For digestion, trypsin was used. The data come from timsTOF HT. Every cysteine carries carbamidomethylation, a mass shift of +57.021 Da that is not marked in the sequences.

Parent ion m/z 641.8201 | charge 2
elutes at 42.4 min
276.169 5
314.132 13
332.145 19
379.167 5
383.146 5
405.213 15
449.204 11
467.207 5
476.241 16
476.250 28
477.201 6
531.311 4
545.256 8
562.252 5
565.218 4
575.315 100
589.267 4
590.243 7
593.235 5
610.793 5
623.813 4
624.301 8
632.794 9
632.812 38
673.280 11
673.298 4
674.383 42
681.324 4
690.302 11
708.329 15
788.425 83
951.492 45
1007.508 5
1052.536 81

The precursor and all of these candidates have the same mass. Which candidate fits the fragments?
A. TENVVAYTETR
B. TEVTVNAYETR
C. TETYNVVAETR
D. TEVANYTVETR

TETYNVVAETR, candidate C. Matched b and y ions per candidate: 3 for A, 3 for B, 10 for C and 3 for D.

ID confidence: 99%
Peak assignments:
ion	m/z
y2	276.169
b3-18	314.132
b3	332.145
y3	405.213
y4	476.250
b4-18	477.201
y5	575.315
p-18^2	632.812
y6	674.383
b6-18	690.302
b6	708.329
y7	788.425
y8	951.492
y9	1052.536